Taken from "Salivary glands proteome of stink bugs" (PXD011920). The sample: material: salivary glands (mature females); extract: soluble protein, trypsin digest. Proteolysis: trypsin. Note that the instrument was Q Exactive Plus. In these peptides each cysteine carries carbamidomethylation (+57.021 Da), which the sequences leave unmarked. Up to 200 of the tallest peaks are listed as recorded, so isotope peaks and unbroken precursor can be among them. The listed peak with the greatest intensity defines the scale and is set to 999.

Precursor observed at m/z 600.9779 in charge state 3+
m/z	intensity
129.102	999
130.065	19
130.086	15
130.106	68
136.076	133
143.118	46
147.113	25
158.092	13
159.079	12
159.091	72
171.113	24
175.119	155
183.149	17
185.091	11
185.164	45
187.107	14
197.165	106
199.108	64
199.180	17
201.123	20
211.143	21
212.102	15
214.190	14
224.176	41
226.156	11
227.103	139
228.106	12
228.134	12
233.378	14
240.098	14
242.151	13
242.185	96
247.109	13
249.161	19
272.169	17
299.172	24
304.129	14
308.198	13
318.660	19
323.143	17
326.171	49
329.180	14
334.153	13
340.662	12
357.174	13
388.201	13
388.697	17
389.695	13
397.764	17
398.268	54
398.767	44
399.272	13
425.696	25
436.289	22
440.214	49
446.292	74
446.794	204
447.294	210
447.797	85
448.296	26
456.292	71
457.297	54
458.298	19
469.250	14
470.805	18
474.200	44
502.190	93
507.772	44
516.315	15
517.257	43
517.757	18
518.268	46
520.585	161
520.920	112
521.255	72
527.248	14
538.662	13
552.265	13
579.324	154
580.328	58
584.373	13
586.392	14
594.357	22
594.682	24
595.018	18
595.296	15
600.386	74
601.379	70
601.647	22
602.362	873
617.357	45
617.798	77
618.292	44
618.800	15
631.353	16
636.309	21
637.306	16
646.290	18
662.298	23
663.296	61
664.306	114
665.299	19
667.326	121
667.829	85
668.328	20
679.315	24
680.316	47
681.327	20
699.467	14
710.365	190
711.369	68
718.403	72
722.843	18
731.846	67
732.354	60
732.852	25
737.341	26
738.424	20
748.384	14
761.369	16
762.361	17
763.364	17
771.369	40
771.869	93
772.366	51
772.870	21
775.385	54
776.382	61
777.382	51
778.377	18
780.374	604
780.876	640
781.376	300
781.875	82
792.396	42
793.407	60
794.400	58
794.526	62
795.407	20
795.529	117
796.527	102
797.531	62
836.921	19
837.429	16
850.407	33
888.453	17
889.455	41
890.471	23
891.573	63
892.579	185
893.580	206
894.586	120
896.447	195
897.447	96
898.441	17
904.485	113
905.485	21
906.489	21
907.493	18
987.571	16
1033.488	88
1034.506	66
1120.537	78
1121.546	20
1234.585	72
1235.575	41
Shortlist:
  KIPEVNSHWMGSFIR - firm
Modifications: none
Elemental formula: C82H125N23O21S
Precursor error: -1.2 ppm
Explained intensity: 40%
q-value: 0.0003
Order taken from the database: G11-I14
Assignments:
y13(2+) 13C	780.876
y13(2+)	780.374
y13(2+) 13C2	781.376
y7	896.447
y6	710.365
y13(3+)	520.585
y1	175.119
y5	579.324
y11(2+)	667.326
internal PEVNSH	664.306
y13(3+) 13C	520.920
y7 13C	897.447
b2	242.185
y13-NH3(2+)	771.869
y8	1033.488
y11(2+) 13C	667.829
y13(2+) 13C3	781.875
y9	1120.537
y10(2+)	617.798
y13(3+) 13C2	521.255
imm W	159.091
y10	1234.585
y6 13C	711.369
y12(2+)	731.846
y12(2+) 13C	732.354
y5 13C	580.328
y13-NH3(2+) 13C	772.366
internal PEV	326.171
y7-NH3(2+)	440.214
y8(2+)	517.257
b2-H2O	224.176
y13-H2O(2+)	771.369
y12(2+) 13C2	732.852
y13-NH3(2+) 13C2	772.870
y11(2+) 13C2	668.328
y9 13C	1121.546
y14(2+)	836.921
y12-H2O(2+)	722.843
y8(2+) 13C	517.757
b8-NH3	888.453
y14(2+) 13C	837.429
parent-NH3(3+)	595.296
a2	214.190
internal PEVNS	527.248
y9-NH3(2+)	552.265
y1-NH3	158.092